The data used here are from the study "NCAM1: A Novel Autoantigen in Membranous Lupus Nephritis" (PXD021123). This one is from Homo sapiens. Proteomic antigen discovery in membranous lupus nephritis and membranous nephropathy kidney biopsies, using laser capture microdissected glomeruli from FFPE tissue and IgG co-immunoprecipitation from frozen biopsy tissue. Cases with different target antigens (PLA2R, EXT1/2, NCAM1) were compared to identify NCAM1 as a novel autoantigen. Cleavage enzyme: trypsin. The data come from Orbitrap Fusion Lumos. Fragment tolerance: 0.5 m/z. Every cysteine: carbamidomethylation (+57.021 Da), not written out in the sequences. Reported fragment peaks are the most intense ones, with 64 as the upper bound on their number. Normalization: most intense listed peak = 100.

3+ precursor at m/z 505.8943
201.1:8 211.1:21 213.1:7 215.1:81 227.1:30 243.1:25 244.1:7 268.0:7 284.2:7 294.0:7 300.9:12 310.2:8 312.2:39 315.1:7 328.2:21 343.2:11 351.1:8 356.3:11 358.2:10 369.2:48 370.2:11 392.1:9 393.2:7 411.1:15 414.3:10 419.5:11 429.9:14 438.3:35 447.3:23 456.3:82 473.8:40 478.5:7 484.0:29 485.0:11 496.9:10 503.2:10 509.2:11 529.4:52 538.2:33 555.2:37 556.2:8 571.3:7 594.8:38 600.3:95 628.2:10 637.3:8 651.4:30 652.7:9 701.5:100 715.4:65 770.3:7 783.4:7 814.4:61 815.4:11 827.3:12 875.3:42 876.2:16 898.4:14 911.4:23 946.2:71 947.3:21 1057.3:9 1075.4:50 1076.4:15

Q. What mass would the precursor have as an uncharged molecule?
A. 1514.661 Da, calculated as (m/z − 1.00728) × 3.

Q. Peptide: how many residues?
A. Length: 13 residues.

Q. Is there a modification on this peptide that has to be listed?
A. No.

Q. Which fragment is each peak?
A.
- b2, 215.1
- a3, 284.2
- b3, 312.2
- b6^2, 351.1
- y8^2, 473.8
- y9^2, 538.2
- y11^2, 651.4
- y12^2 or b6, 701.5
- y8, 946.2
- y9, 1075.4
- y9 iso1, 1076.4

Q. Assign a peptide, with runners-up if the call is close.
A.
#1 LTPEEMMDSSTFK (confidence 0.95)

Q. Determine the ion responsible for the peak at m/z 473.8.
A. You are looking at y8^2 at m/z 473.8, which corresponds to the last 8 residues (MMDSSTFK), charge 2+.

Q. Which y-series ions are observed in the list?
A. y8, y9 and y11.